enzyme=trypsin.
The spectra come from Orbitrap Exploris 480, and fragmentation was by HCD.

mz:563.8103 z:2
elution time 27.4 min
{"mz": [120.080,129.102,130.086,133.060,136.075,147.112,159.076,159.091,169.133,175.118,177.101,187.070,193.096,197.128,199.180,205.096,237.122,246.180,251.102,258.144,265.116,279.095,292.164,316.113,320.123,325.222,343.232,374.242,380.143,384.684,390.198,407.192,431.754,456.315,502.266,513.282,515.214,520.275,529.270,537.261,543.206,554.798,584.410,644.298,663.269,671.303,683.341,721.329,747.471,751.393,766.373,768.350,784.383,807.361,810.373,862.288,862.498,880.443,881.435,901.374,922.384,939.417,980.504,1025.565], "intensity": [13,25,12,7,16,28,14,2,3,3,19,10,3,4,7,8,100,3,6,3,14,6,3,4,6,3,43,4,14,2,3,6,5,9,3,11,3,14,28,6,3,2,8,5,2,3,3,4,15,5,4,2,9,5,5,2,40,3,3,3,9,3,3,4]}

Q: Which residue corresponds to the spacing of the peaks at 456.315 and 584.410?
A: The peaks are 128.095 apart, matching lysine (K) with residue mass 128.095.

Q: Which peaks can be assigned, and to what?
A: 147.112 y1 +K, 246.180 y2 +V, 343.232 y3 +P, 456.315 y4 +I, 584.410 y5 +K, 747.471 y6 +Y, 374.242 y6++, 862.498 y7 +D, 431.754 y7++, 1025.565 y8 +Y, 513.282 y8++, 265.116 b2 +TY, 380.143 b3 +D, 543.206 b4 +Y, 671.303 b5 +K, 784.383 b6 +I, 881.435 b7 +P, 980.504 b8 +V, 129.102 y1-H2O, 130.086 y1-NH3, 325.222 y3-H2O, 766.373 b6-H2O, 237.122 a2, 515.214 a4, 554.798 parent-H2O++, 169.133 int PV-CO, 197.128 int PV, 251.102 int YD-CO, 279.095 int YD, 292.164 int YK, 407.192 int DYK, 520.275 int DYKI, 136.075 imm. Y

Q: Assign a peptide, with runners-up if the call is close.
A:
#1 TYDYKIPVK: 99%

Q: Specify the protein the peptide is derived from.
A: FACT complex subunit ssrp1-B (hmg-3, O01683), residues 230 to 238.

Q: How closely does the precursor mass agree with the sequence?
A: Theory gives m/z 563.8108; the error is then -0.9 ppm.

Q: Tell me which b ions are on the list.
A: b2, b3, b4, b5, b6, b7 and b8.